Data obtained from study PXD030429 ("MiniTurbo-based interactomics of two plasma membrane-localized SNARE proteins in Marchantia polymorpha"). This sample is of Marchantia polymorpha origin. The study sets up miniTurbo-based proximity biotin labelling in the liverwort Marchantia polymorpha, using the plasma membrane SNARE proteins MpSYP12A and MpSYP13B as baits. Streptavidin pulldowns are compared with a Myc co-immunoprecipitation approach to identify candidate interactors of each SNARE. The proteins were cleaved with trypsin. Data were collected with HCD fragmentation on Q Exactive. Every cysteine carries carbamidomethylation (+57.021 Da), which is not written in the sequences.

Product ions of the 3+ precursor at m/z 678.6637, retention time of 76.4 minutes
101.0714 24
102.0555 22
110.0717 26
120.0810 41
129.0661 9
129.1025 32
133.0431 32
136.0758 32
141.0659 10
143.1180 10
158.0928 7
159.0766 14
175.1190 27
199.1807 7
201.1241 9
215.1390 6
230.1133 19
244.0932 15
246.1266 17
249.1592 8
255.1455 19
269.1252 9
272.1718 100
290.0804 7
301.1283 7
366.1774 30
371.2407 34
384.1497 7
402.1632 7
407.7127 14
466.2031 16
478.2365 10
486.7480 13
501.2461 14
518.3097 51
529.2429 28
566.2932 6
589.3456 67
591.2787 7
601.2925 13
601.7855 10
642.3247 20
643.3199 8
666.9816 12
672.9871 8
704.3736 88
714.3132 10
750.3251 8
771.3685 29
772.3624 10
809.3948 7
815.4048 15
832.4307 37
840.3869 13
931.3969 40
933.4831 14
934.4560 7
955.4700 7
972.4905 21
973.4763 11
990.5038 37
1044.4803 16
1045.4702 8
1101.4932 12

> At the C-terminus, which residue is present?
It is arginine (R).

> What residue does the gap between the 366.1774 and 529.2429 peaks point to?
The difference is 163.0655, which corresponds to tyrosine (Y), residue mass 163.0633.

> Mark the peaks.
175.1190 y1; 272.1718 y2; 371.2407 y3; 518.3097 y4; 589.3456 y5; 704.3736 y6; 832.4307 y7; 933.4831 y8; 990.5038 y9; 366.1774 b3; 529.2429 b4; 642.3247 b5; 771.3685 b6; 931.3969 b7; 466.2031 b7²⁺; 1044.4803 b8; 601.7855 b10²⁺; 158.0928 y1-NH3; 255.1455 y2-NH3; 815.4048 y7-NH3; 407.7127 y7-H2O²⁺; 972.4905 y9-H2O; 973.4763 y9-NH3; 486.7480 y9-H2O²⁺; 714.3132 b12-H2O²⁺; 750.3251 b13-NH3²⁺; 201.1241 a2; 501.2461 a4; 672.9871 precursor-NH3³⁺; 141.0659 int. GT-H2O; 159.0766 int. GT; 230.1133 int. TQ; 244.0932 int. QD; 290.0804 int. EC; 301.1283 int. HY; 402.1632 int. GTQD; 101.0714 immonium Q; 102.0555 immonium E; 110.0717 immonium H; 120.0810 immonium F; 133.0431 immonium C(cam); 136.0758 immonium Y

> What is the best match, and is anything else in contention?
LDHYIECLGTQDAFVPR
Probability correct: 99%
Other possibilities: none found